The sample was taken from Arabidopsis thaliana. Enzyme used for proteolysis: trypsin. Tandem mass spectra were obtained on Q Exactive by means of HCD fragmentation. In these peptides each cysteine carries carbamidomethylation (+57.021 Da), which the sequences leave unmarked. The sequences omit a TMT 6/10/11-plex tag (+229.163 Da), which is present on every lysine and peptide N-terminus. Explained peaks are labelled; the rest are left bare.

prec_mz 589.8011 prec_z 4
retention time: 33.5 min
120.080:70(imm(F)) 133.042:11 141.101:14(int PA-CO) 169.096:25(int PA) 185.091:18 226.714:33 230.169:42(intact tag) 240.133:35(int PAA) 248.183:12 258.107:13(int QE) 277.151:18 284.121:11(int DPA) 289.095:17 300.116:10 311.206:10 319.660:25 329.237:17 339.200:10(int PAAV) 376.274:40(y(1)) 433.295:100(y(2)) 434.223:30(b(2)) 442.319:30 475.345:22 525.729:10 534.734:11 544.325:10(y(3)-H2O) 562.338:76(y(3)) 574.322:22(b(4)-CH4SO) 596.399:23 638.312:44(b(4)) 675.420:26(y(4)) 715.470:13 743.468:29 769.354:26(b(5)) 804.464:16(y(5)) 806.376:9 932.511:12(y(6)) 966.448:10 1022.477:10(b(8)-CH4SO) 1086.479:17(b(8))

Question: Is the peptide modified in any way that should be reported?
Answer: Yes, the peptide has oxidation on M2.

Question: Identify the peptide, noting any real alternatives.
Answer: GM(ox)FGMTTDPAAVQELEGK
Conf.: 0.99
Next best: none close

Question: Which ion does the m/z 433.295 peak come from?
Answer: m/z: 433.295 | Ion: y(2) | Description: the last 2 residues (GK), charge 1+